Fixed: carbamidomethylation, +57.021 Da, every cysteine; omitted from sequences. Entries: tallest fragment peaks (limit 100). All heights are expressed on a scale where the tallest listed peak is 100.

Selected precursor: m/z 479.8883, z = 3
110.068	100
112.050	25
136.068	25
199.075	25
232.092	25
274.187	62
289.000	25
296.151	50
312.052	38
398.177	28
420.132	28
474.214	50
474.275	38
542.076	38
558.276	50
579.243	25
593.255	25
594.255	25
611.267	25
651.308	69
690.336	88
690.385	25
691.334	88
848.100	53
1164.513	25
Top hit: HWGETHSEAEVR (confidence 90%)
Elemental formula: C61H88N20O21 | From protein: Membrane-bound lytic murein transglycosylase A (mltA, P0A936) | Observed mass: 1436.643 Da | Order not fixed by the main ion series: H1-T5, S7-E8, A9-E10, V11-R12
Annotation:
274.187 → y(2)
296.151 → a(2)
474.214 → p-NH3+++
474.275 → y(4)
593.255 → b(5)-H2O
611.267 → b(5)
690.336 → y(6)

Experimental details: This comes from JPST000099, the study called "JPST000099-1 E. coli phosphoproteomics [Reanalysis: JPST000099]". Sample species: Escherichia coli. Sample conditions: extract: phosphopeptide enrichment. Digestion protease: trypsin. The instrument was TripleTOF 5600.